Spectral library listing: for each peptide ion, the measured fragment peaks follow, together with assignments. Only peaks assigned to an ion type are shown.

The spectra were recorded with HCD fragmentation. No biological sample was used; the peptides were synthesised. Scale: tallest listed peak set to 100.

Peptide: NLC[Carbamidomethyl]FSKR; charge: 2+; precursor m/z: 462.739
120.081 2 Imm-F
133.043 8 Imm-C(cam)
175.119 8 y_1
200.139 62 a_2
211.108 1 b_2-NH3
228.134 21 b_2
274.121 3 int(LC[Carbamidomethyl])
303.214 2 y_2
340.663 2 y_5-NH3^2
349.176 30 y_5^2
371.138 1 b_3-NH3
388.164 9 b_3
390.245 9 y_3
405.717 30 y_6^2
453.734 3 precursor-H2O^2
454.226 60 precursor-NH3^2
537.314 28 y_4
680.317 2 y_5-NH3
697.344 100 y_5
810.422 4 y_6
P(correct): 0.99

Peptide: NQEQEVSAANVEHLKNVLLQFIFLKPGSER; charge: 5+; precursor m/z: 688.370
110.072 10 Imm-H
120.081 37 Imm-F
175.119 16 y_1
199.180 11 int(LL-CO)
226.082 23 b_2-NH3
227.176 10 int(LL)
233.164 15 int(FI-CO)
240.098 20 int(QE-H2O)
242.151 12 int(LQ)
243.109 43 b_2
258.108 19 int(QE)
261.159 12 int(FI)
273.137 13 y_5^2
355.124 8 b_3-NH3
372.150 15 b_3
467.262 16 y_8^2
500.207 12 b_4
523.806 15 y_9^2
545.268 100 y_5
597.341 22 y_10^2
612.225 9 b_5-NH3
629.250 32 b_5
652.859 13 y_11-NH3^2
653.362 14 y_11-NH3^2 13C
661.370 27 y_11^2
673.363 38 y_6
717.910 30 y_12^2
756.768 8 y_19^3
774.457 13 y_13^2
774.958 15 y_13^2 13C
786.449 28 y_7
827.808 16 y_21^3
851.490 29 y_22^3
875.163 18 y_23^3
904.181 45 y_24^3
933.516 53 y_8
937.205 10 y_25^3
945.054 10 y_16^2
1046.597 20 y_9
1193.663 16 y_10
P(correct): 0.99

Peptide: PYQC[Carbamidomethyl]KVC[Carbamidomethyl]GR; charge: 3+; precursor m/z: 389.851
136.076 4 Imm-Y
232.141 3 y_2
233.128 27 a_2
246.123 4 y_4^2
261.123 10 b_2
289.096 1 int(QC[Carbamidomethyl])
289.133 2 int(C[Carbamidomethyl]K)
292.129 4 int(YQ)
310.170 2 y_5^2
330.646 1 b_5-NH3^2
339.156 2 b_5^2
357.499 1 y_8^3
379.685 3 b_6-H2O^2
384.176 9 precursor-NH3^3
392.170 25 y_3
445.704 46 y_7-NH3^2
452.162 1 int(YQC[Carbamidomethyl])
454.215 28 y_7^2
491.239 17 y_4
527.231 2 y_8-NH3^2
535.747 100 y_8^2
549.211 3 b_4
619.335 4 y_5
677.306 3 b_5
779.364 6 y_6
P(correct): 0.99

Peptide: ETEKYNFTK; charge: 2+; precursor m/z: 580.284
129.102 2 y_1-H2O
147.112 2 y_1
231.096 1 b_2
248.159 2 y_2
465.242 2 y_7^2
515.765 4 y_8^2
571.280 100 precursor-H2O^2
672.339 4 y_5
800.432 2 y_6
912.415 2 b_7
929.468 1 y_7
1013.464 2 b_8
P(correct): 0.99

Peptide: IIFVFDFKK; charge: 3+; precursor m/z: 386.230
120.081 33 Imm-F
129.102 6 y_1-H2O
130.086 2 y_1-NH3
147.113 5 y_1
199.180 84 a_2
211.642 13 y_3^2
219.149 67 int(FV-CO)
227.175 25 b_2
233.165 17 int(IF-CO)
247.144 31 int(FV)
261.160 15 int(IF)
263.103 1 int(FD)
275.208 4 y_2
276.171 5 int(FK)
342.689 6 y_5^2
360.229 3 int(IFV)
362.172 1 int(VFD)
374.244 4 b_3
391.198 1 int(DFK)
392.223 10 y_6^2
394.213 2 int(FVF)
410.172 2 int(FDF)
422.275 11 y_3
445.318 2 a_4
465.757 98 y_7^2
473.310 2 b_4
509.238 3 int(FVFD)
522.300 38 y_8^2
537.302 14 y_4
666.359 4 y_5-H2O
684.371 100 y_5
765.432 1 y_6-H2O
783.439 35 y_6
930.512 7 y_7
P(correct): 0.99